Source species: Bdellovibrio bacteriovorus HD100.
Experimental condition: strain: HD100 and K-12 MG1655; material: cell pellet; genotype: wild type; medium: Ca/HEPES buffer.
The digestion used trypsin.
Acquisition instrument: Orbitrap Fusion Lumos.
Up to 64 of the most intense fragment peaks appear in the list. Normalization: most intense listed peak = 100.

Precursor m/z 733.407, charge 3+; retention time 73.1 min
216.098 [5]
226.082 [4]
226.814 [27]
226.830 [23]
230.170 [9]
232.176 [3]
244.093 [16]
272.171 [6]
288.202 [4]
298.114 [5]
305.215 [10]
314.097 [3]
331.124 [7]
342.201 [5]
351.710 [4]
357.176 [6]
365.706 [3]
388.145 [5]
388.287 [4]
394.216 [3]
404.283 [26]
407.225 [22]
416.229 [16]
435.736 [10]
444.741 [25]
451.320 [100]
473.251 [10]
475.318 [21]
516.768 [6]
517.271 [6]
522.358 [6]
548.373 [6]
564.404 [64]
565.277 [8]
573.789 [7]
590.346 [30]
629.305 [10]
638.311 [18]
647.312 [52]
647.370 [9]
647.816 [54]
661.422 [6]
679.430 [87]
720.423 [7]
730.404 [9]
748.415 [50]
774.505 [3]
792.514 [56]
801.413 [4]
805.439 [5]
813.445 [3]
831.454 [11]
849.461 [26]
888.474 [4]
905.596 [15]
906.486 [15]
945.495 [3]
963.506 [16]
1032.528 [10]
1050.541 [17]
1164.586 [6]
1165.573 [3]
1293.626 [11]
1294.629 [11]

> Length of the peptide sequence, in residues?
The peptide has 16 residues.

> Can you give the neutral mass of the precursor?
2197.199 Da, from (m/z − 1.00728) × 3.

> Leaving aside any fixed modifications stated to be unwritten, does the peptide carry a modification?
Reportable modification: yes; a TMTpro tag on the N-terminus and a TMTpro tag on K16.

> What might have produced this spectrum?
[TMTpro]-VADGTTGGSNELLDLK[TMTpro]
ID confidence: high
Other candidates: n/a

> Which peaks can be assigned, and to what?
y1 (451.320), y3 (679.430), y2 (564.404), y4 (792.514), b5 (748.415), b3 (590.346), b6 (849.461), b1 (404.283), b2 (475.318), b9 (1050.541), b8 (963.506), internal-NE (244.093), b7 (906.486), y5 (905.596), b11 iso1 (1294.629), b11 (1293.626), b6-18 (831.454), b9-18 (1032.528), tag ion (305.215), b4 (647.370), b5-18 (730.404), internal-SNE (331.124), a5 (720.423), y3-18 (661.422), b10 (1164.586), internal-NEL (357.176), internal-TGG (216.098), internal-GSNE (388.145), internal-LLD (342.201), b7-18 (888.474), internal-NE-18 (226.082), b8-18 (945.495), y4-18 (774.505)

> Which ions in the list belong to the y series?
y1, y2, y3, y4 and y5.

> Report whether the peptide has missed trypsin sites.
Zero.

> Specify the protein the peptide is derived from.
Flagellar M-ring protein (fliF, Q6MHY0), residues 223 to 238.

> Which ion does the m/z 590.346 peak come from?
That peak, m/z 590.346, is b3: the first 3 residues (VAD), charge 1+.